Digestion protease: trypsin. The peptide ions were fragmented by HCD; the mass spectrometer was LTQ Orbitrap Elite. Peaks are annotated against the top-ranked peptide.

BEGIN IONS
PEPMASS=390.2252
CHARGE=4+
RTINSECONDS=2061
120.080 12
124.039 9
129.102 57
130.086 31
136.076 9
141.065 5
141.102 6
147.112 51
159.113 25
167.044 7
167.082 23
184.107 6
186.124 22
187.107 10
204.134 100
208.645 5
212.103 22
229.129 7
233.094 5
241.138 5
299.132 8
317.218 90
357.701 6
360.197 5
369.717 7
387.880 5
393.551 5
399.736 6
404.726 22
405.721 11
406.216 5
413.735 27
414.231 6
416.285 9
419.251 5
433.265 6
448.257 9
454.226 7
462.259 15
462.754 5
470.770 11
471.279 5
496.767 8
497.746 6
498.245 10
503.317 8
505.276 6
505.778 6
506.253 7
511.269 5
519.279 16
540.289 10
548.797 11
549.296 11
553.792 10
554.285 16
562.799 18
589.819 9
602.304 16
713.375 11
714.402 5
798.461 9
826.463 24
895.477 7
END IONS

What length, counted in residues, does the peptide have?
Peptide length = 14 residues.

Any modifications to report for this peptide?
No, none.

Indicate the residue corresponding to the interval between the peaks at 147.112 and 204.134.
The separation is 57.022, consistent with glycine (G) at residue mass 57.021.

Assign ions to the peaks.
- 147.112: y1+ +K
- 204.134: y2+ +G
- 317.218: y3+ +L
- 159.113: y3++
- 416.285: y4+ +V
- 208.645: y4++
- 503.317: y5+ +S
- 433.265: y12+++
- 129.102: y1-H2O+
- 130.086: y1-NH3+
- 186.124: y2-H2O+
- 187.107: y2-NH3+
- 498.245: b4-H2O+
- 713.375: b6-H2O+
- 826.463: b7-H2O+
- 413.735: b7-H2O++
- 414.231: b7-NH3++
- 462.259: b8-H2O++
- 462.754: b8-NH3++
- 519.279: b9-H2O++
- 562.799: b10-H2O++
- 233.094: a2+
- 184.107: internal PN-CO
- 212.103: internal PN
- 299.132: internal PNS

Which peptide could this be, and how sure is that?
* EMVRSKLPNSVLGK: confident

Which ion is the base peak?
At m/z 204.134 the ion is y2+, which denotes the last 2 residues (GK), charge 1+.

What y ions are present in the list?
y1, y2, y3, y4, y5 and y12.